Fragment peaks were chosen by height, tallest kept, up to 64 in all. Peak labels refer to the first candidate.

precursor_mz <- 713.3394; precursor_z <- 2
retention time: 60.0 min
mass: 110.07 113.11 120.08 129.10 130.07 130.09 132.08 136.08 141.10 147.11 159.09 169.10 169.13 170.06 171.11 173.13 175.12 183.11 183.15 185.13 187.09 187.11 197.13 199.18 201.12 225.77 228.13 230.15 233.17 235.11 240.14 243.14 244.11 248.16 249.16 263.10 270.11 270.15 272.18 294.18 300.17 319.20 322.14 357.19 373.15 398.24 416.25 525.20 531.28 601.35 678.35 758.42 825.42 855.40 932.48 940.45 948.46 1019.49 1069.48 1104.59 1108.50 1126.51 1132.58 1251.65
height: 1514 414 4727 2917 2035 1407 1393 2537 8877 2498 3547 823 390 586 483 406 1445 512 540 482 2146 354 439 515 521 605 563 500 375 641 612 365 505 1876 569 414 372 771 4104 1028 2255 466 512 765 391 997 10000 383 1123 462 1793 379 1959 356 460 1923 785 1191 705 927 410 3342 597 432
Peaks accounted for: y1 +K at 147.11; y2 +T at 248.16; y3 +A at 319.20; y4 +P at 416.25; y5 +D at 531.28; y6 +F at 678.35; y7 +F at 825.42; y8 +N[Deamidated] at 940.45; y9 +E at 1069.48; y10 +G at 1126.51; b2 +LW at 300.17; b3 +G at 357.19; y1-H2O at 129.10; y1-NH3 at 130.09; y2-H2O at 230.15; y4-H2O at 398.24; y10-H2O at 1108.50; a2 at 272.18; int(PA-CO) at 141.10; int(PA) at 169.10; int(N[Deamidated]F-CO) at 235.11; int(WG) at 244.11; int(N[Deamidated]F) at 263.10; int(PAT) at 270.15; int(WGE) at 373.15; int(N[Deamidated]FFD) at 525.20; imm(F) at 120.08; imm(W) at 159.09
Sequence: LWGEN[Deamidated]FFDPATK
Conf.: confident
Molecular formula: C68H92N14O20
Theoretical neutral mass: 1424.6612 Da
Matched intensity: 69%
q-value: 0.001
Measured neutral mass: 1424.664 Da

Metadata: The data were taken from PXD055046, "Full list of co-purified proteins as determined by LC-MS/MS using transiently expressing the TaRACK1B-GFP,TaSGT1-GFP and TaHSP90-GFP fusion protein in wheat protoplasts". Sample source (organism): Triticum aestivum. GFP-tagged wheat proteins TaRACK1B, TaSGT1 and TaHSP90 were transiently expressed in wheat protoplasts and immunoprecipitated to identify their co-purifying interacting proteins by LC-MS/MS. Each run holds the pull-down of one bait protein. The protease used was trypsin. Ions fragmented via HCD.